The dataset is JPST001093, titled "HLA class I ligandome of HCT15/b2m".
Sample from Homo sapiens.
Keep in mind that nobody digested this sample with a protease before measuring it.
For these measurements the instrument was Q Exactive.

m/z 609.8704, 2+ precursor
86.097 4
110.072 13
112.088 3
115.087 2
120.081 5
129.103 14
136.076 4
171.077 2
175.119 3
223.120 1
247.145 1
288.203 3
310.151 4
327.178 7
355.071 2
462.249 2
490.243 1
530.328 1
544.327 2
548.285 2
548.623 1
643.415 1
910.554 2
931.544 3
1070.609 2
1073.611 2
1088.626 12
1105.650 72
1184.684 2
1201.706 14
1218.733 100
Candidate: KYQRILERL
Confidence in the match: probable, 90%
Lower-ranked matches: none
Elemental formula: C55H95N17O14
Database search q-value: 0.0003
Species: Homo sapiens
Observed mass: 1217.726 Da
Order not fixed by the main ion series: K1-R4, L6-E7
Peak identities:
- 288.20: y2+
- 530.33: y4+
- 643.42: y5+
- 931.54: b7+
- 544.33: b8++
- 910.55: y7-NH3+
- 1073.61: y8-NH3+
- 1070.61: b8-NH3+
- 1218.73: precursor+
- 86.10: Imm-L/I
- 112.09: Imm-R-NH3
- 136.08: Imm-Y